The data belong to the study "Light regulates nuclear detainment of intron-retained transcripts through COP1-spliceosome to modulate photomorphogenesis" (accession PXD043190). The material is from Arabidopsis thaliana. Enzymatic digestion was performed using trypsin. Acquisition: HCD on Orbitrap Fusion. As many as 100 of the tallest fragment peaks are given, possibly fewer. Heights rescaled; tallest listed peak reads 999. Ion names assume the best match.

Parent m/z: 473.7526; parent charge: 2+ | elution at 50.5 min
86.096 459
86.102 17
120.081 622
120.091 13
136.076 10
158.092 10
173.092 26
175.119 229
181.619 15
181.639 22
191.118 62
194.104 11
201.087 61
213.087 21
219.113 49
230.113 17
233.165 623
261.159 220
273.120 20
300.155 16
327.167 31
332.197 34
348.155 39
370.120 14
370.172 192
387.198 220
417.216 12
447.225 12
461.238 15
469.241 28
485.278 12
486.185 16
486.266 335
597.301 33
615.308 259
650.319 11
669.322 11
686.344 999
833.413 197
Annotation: 175.119 y1 +R | 387.198 y3 +PD | 486.266 y4 +V | 615.308 y5 +E | 686.344 y6 +A | 833.413 y7 +F | 261.159 b2 +LF | 332.197 b3 +A | 461.238 b4 +E | 158.092 y1-NH3 | 273.120 y2-NH3 | 370.172 y3-NH3 | 469.241 y4-NH3 | 597.301 y5-H2O | 669.322 y6-NH3 | 233.165 a2 | 173.092 internal-AE-CO | 191.118 internal-FA-CO | 201.087 internal-AE | 213.087 internal-PD | 219.113 internal-FA | 300.155 internal-AEV | 348.155 internal-FAE | 447.225 internal-FAEV | 86.096 imm(L/I) | 120.081 imm(F)
Proposed sequence: LFAEVPDR
Certainty: very high, 99%
Calculated monoisotopic mass: 945.4920 Da
Error: -1.4 ppm
Backbone bonds with an ion: 6 of 7
Precursor neutral mass: 945.491 Da
Specificity: one end was not made by the enzyme
Residues whose order the peaks leave open: P6-D7